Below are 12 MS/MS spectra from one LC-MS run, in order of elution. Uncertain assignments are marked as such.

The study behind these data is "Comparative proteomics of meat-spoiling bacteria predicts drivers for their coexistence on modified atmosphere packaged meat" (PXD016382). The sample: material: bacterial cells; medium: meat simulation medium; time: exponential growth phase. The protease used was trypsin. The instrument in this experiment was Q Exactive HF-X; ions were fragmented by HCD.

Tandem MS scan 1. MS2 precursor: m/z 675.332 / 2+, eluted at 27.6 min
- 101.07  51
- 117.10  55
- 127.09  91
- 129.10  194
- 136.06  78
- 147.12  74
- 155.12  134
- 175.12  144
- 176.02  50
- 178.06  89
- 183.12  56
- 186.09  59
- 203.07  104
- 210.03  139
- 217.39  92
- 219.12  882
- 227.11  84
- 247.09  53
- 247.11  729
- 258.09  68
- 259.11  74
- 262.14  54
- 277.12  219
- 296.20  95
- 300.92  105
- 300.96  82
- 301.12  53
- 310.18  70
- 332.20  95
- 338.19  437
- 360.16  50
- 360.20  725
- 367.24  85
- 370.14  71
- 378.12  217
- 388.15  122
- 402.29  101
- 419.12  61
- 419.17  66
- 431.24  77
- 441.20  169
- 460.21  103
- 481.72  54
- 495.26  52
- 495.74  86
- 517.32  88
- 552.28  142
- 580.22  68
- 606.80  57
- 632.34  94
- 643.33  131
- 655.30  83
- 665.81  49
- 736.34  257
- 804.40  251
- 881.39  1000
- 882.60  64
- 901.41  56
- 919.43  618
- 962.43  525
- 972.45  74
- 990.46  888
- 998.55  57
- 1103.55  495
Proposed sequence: M(+15.99)VIAN(+0.98)GDDDKVR, probability 0.99
Peak identities:
175.12	y1
402.29	y3
517.32	y4
632.34	y5
804.40	y7
919.43	y8
460.21	y8(2+)
990.46	y9
495.74	y9(2+)
1103.55	y10
552.28	y10(2+)
247.11	b2
360.20	b3
431.24	b4
901.41	y8-H2O
972.45	y9-H2O
183.12	b2-CH4SO
296.20	b3-CH4SO
367.24	b4-CH4SO
219.12	a2
332.20	a3
643.33	prec-CH4SO(2+)

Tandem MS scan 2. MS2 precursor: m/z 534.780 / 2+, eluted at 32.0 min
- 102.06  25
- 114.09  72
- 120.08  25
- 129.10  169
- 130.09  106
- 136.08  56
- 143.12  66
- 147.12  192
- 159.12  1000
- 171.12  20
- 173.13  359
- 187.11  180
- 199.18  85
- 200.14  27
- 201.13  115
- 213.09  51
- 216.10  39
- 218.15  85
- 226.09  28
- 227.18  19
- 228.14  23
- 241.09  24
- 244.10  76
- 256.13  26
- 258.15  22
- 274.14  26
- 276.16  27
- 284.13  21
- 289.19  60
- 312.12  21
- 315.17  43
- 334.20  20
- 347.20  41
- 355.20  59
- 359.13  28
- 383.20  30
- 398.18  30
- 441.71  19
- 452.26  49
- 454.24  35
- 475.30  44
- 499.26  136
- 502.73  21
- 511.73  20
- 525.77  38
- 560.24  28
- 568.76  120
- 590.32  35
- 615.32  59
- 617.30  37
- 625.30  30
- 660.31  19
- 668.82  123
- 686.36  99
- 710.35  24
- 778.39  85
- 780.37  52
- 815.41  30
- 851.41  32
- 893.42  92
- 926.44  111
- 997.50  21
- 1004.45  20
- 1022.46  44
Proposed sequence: AVT(-18.01)EAYYAAK, probability 0.85
Peak identities:
147.12	y1
218.15	y2
289.19	y3
452.26	y4
615.32	y5
686.36	y6
815.41	y7
499.26	y9(2+)
171.12	b2
383.20	b4
454.24	b5
617.30	b6
780.37	b7
851.41	b8
129.10	y1-H2O
130.09	y1-NH3
200.14	y2-H2O
201.13	y2-NH3
143.12	a2
355.20	a4
525.77	prec-H2O(2+)
284.13	int T(-18.01)EA
398.18	int AYY
102.06	Imm-E
136.08	Imm-Y

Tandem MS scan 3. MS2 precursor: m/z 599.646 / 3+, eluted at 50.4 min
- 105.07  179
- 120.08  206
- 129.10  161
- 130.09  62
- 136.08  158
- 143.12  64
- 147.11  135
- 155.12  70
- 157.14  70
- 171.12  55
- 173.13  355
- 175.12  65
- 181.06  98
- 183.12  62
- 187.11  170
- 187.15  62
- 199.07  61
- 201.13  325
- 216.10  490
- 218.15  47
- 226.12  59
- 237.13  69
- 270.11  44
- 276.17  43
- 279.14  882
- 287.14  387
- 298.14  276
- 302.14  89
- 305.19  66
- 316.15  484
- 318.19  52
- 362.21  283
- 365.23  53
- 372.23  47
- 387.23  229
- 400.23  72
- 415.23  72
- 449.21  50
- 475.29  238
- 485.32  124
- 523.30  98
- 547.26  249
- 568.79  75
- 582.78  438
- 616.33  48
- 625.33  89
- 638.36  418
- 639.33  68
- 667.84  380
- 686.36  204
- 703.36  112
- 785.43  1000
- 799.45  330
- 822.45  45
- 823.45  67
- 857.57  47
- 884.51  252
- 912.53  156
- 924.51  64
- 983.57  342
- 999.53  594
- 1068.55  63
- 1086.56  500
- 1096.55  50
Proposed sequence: AVFLSHGHEDAIGALPY, probability 0.99
Peak identities:
279.14	y2
171.12	b2
318.19	b3
547.26	b10(2+)
582.78	b11(2+)
639.33	b12(2+)
667.84	b13(2+)
703.36	b14(2+)
143.12	a2
120.08	Imm-F
136.08	Imm-Y

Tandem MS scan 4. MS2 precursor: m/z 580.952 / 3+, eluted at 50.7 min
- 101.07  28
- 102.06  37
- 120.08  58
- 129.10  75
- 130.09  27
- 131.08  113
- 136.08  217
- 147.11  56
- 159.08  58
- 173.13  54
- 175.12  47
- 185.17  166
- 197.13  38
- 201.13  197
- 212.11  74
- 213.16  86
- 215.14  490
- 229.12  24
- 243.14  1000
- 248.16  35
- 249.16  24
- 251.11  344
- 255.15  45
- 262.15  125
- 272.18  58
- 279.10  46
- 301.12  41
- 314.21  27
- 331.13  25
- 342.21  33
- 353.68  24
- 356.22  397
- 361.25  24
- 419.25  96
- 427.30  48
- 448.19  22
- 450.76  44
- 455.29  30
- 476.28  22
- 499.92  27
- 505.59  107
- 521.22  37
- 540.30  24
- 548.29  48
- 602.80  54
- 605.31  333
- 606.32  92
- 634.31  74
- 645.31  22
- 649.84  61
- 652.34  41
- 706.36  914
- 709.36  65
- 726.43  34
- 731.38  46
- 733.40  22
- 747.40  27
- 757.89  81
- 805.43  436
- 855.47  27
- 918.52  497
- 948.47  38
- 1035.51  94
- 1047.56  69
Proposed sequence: DYYSDQLEHLDLTK as its M+1 isotope, probability 0.90
Peak identities:
147.11	y1
248.16	y2
361.25	y3
476.28	y4
726.43	y6
855.47	y7
606.32	y10(2+)
649.84	y11(2+)
731.38	y12(2+)
279.10	b2
129.10	y1-H2O
130.09	y1-NH3
540.30	y9-NH3(2+)
251.11	a2
101.07	Imm-Q
102.06	Imm-E
136.08	Imm-Y

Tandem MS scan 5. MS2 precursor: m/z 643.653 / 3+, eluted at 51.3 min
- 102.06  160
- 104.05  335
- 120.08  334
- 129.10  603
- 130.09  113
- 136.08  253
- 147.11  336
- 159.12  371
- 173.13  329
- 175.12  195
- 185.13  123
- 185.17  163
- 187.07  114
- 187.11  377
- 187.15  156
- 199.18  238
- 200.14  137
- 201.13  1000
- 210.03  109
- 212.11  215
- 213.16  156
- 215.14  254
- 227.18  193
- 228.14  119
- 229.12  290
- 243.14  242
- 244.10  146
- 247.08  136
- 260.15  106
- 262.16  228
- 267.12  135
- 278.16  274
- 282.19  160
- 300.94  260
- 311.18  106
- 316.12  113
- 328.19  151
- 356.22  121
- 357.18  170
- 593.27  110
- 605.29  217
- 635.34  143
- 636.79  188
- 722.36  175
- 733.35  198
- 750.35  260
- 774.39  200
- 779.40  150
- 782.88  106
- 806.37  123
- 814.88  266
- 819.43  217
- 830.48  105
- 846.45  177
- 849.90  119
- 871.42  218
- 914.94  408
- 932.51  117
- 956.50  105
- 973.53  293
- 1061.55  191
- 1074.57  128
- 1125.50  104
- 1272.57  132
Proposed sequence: VSLENLFEQM(+15.99)KEGEMK as its M+1 isotope, probability 0.99
Peak identities:
147.11	y1
278.16	y2
593.27	y5
1125.50	y9
1272.57	y10
636.79	y10(2+)
750.35	y12(2+)
814.88	y13(2+)
871.42	y14(2+)
914.94	y15(2+)
187.11	b2
129.10	y1-H2O
130.09	y1-NH3
260.15	y2-H2O
782.88	y13-CH4SO(2+)
806.37	y13-NH3(2+)
282.19	b3-H2O
159.12	a2
316.12	int EGE
357.18	int LEN
102.06	Imm-E
104.05	Imm-M
120.08	Imm-F

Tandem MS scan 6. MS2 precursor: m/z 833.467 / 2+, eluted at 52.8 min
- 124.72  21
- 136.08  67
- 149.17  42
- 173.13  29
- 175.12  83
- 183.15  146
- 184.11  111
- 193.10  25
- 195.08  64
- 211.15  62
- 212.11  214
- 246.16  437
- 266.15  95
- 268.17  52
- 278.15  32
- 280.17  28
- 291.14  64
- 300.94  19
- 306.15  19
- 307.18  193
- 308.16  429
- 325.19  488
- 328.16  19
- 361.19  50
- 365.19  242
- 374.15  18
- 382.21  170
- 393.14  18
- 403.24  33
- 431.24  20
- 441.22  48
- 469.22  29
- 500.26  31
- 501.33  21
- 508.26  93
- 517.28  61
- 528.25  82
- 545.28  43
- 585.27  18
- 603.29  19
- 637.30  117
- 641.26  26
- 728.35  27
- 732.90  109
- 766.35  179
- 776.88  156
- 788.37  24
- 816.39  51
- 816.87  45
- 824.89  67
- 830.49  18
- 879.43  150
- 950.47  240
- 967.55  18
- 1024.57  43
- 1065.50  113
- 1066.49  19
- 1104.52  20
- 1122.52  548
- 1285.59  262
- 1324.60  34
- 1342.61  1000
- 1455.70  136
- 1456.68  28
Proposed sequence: SLPTELGHITDVINR as its M+1 isotope, probability 0.60
Peak identities:
175.12	y1
501.33	y4
830.49	y7
967.55	y8
1024.57	y9
732.90	y13(2+)
280.17	b3-H2O
173.13	a2

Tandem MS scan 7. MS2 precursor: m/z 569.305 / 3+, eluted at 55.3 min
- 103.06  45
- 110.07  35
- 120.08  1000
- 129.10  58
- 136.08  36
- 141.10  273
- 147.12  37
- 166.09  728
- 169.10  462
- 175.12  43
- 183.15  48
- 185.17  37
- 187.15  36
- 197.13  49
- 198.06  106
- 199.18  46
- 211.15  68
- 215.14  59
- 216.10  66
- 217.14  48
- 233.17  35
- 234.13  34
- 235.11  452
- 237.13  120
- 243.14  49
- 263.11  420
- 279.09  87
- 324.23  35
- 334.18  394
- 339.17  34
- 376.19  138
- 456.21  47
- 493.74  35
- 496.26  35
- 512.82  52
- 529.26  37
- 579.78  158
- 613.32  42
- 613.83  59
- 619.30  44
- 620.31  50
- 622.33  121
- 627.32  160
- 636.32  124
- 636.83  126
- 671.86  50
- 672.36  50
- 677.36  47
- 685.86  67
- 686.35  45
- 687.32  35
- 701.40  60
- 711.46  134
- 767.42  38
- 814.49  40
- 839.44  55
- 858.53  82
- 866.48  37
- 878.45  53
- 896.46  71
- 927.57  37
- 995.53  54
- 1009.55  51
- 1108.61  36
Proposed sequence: DFLEKEHSATLVPAF as its M+2 isotope, probability 0.99
Peak identities:
166.09	y1
237.13	y2
334.18	y3
263.11	b2
376.19	b3
493.74	b8(2+)
529.26	b9(2+)
579.78	b10(2+)
636.32	b11(2+)
685.86	b12(2+)
627.32	b11-H2O(2+)
235.11	a2
141.10	int PA-CO
169.10	int PA
187.15	int TL-CO
197.13	int VP
215.14	int TL
243.14	int LE
110.07	Imm-H
120.08	Imm-F
636.83	b11(2+) isotope

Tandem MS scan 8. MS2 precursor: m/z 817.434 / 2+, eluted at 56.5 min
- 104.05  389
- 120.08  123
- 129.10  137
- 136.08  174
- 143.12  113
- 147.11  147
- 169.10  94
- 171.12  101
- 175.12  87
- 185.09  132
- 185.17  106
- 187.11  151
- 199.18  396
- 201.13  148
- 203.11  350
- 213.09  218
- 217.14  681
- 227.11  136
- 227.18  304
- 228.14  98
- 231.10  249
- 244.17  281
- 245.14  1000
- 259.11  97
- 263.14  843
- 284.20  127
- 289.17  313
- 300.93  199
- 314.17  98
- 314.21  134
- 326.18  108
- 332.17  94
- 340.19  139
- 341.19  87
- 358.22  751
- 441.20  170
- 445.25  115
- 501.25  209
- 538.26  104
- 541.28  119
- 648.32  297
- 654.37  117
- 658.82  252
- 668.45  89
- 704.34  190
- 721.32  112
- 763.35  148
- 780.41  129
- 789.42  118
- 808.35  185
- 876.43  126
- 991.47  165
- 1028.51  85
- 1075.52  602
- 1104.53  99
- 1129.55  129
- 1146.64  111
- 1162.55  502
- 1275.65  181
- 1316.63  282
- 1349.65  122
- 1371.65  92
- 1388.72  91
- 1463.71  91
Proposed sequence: MILISPAVSGWEDSK as its M+1 isotope, probability 0.99
Peak identities:
147.11	y1
721.32	y6
808.35	y7
1075.52	y10
538.26	y10(2+)
1162.55	y11
1275.65	y12
1388.72	y13
245.14	b2
358.22	b3
129.10	y1-H2O
217.14	a2
314.21	int LIS
104.05	Imm-M

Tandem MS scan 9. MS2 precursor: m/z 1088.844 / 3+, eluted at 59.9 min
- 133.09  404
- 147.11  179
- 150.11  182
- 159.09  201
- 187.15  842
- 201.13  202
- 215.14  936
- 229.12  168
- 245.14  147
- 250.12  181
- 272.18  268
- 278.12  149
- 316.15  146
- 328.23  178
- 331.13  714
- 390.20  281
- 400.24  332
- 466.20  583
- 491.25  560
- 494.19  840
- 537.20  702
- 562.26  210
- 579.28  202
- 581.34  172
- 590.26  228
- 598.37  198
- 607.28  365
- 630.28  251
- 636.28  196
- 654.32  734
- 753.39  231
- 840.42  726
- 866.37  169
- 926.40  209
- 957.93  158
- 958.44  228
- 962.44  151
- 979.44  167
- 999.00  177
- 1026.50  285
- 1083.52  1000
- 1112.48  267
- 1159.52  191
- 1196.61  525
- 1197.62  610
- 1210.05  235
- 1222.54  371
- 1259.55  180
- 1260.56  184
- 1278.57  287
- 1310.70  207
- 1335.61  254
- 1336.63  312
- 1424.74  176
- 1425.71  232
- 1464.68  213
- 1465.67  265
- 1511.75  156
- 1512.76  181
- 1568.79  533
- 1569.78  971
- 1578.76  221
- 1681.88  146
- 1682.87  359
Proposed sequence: TLLSDWQTGM(+15.99)QAGGGWNALFWC(+57.02)NHDQPR as its M+2 isotope, probability 0.85
Peak identities:
272.18	y2
400.24	y3
926.40	y7
1112.48	y8
1259.55	y9
630.28	y9(2+)
957.93	y16(2+)
1159.52	y20(2+)
1210.05	y21(2+)
215.14	b2
328.23	b3
1260.56	b11-NH3
187.15	a2
159.09	Imm-W
958.44	y16(2+) isotope

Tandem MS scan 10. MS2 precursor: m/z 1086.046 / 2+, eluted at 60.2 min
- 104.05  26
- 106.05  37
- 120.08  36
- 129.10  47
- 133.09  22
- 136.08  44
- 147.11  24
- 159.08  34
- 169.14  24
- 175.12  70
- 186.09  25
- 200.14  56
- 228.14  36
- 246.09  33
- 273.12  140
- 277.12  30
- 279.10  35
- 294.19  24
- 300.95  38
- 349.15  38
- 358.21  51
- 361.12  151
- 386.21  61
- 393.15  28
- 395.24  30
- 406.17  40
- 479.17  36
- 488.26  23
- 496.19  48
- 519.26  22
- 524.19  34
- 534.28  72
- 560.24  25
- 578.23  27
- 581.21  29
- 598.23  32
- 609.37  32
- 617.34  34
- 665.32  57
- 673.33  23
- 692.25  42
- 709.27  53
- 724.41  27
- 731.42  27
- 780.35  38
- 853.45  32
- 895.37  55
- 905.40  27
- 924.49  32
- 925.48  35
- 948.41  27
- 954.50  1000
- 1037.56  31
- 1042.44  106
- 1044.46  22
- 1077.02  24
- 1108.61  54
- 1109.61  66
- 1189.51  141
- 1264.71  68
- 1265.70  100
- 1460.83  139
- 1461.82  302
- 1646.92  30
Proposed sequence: MNDYGQPVGVALAEDTLTFK as its M+2 isotope, probability 0.99
Peak identities:
147.11	y1
294.19	y2
395.24	y3
609.37	y5
724.41	y6
853.45	y7
924.49	y8
1037.56	y9
1108.61	y10
1264.71	y12
1460.83	y14
246.09	b2
361.12	b3
524.19	b4
581.21	b5
709.27	b6
905.40	b8
129.10	y1-H2O
692.25	b6-NH3
1044.46	b10-NH3
496.19	a4
104.05	Imm-M
120.08	Imm-F
136.08	Imm-Y
1109.61	y10 isotope
1461.82	y14 isotope

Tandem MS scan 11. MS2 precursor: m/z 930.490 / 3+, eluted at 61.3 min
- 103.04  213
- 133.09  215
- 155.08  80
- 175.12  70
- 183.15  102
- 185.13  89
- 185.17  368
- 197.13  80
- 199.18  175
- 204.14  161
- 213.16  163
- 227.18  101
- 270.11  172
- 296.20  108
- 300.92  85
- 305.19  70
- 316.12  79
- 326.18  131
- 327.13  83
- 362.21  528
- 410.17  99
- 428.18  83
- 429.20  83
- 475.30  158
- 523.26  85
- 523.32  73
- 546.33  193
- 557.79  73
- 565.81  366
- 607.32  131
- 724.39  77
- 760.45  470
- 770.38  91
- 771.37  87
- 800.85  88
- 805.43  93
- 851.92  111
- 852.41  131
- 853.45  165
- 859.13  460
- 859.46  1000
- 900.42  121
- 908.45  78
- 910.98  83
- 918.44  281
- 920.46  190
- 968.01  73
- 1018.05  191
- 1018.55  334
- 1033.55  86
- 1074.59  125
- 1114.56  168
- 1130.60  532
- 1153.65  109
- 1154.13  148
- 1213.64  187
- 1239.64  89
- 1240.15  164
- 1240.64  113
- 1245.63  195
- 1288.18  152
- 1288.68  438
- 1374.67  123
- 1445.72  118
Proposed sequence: LISEETNMP(+15.99)VVIAEDPLDC(+57.02)VAIGTGK as its M+2 isotope, probability 0.45; alternatively LISEETNM(+15.99)PVVIAEDPLDC(+57.02)VAIGTGK as its M+2 isotope, probability 0.40
Peak identities, assuming the first:
204.14	y2
305.19	y3
362.21	y4
475.30	y5
546.33	y6
805.43	y8
920.46	y9
1033.55	y10
1130.60	y11
565.81	y11(2+)
1245.63	y12
1374.67	y13
1445.72	y14
227.18	b2
918.44	b8
296.20	b3-H2O
900.42	b8-H2O
199.18	a2
316.12	int AED
326.18	int DPL
429.20	int IAED

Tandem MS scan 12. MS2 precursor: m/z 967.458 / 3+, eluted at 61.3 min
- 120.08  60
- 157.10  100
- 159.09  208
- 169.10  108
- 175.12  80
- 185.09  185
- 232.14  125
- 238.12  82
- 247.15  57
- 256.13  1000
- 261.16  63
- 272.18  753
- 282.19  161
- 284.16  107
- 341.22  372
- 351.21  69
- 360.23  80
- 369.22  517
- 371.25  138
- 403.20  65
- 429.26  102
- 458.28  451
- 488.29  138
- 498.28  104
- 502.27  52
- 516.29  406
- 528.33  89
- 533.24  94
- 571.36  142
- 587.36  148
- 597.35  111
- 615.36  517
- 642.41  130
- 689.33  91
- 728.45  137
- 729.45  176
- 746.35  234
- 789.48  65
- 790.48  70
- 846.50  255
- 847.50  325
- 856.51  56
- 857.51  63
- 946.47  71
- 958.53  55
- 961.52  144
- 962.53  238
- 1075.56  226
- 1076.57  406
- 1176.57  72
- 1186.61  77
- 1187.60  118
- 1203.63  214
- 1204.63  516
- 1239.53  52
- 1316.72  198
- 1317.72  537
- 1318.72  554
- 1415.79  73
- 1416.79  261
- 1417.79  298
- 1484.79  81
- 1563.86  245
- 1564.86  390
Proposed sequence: TPDYNELFSGDPTWVTESIGGVGEDGR as its M+2 isotope, probability 0.85
Peak identities:
175.12	y1
232.14	y2
533.24	y5
689.33	y7
746.35	y8
946.47	y10
1176.57	y12
1239.53	b11
120.08	Imm-F
159.09	Imm-W